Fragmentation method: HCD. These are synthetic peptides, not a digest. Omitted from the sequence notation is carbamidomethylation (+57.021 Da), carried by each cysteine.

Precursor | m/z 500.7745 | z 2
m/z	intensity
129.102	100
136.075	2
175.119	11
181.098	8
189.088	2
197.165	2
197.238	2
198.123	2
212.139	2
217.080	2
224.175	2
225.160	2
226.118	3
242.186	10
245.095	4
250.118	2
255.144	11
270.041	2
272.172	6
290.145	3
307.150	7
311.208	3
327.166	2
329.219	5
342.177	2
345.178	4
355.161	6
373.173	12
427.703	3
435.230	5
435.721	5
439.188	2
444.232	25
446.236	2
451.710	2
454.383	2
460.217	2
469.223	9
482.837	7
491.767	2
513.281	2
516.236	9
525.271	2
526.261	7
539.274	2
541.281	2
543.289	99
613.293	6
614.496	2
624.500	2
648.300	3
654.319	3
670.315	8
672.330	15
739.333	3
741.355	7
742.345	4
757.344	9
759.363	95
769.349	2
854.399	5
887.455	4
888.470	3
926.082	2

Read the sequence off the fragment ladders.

The precursor's neutral mass is 999.534 Da, given m/z 500.7745 and charge 2+.

Series: y; read from: C-terminus; start: water plus a proton (19.018):
y1 175.119: +156.101 = R
y2 272.172: +97.053 = P
y4 446.236: +174.064 = perhaps S + S
y5 543.289: +97.053 = P
y6 672.330: +129.041 = E
y7 759.363: +87.033 = S
y8 887.455: +128.092 = K
Last y -> MH+ (whole peptide): 113.09 = L/I

b fragments, read from the N-terminus, starting with one proton (1.007):
b2 242.186: +241.179 = a gap consistent with K + L/I
b3 329.219: +87.033 = S

The steps fix LKSEP[174.064]PR, where a mass stands for residues that they leave open. Mass does not tell L from I, so L stands for either.

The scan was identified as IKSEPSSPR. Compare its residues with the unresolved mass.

174.064: SS, 174.064 by calculation
Calculated mass 999.535 Da; observed 999.534 Da.

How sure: 99%
Ions assigned: {"y(1)": 175.119, "internal SE-CO": 189.088, "internal SE": 217.080, "b(2)-H2O": 224.175, "b(2)-NH3": 225.160, "b(2)": 242.186, "y(2)-NH3": 255.144, "y(2)": 272.172, "b(3)-H2O": 311.208, "internal KSE-H2O": 327.166, "b(3)": 329.219, "y(3)-NH3": 342.177, "internal KSE": 345.178, "y(8)-H2O 2+": 435.230, "y(8)-NH3 2+": 435.721, "y(8) 2+": 444.232, "y(4)": 446.236, "parent-H2O 2+": 491.767, "y(5)-NH3": 526.261, "y(5)": 543.289, "y(6)-H2O": 654.319, "y(6)": 672.330, "y(7)-H2O": 741.355, "y(7)": 759.363, "y(8)": 887.455}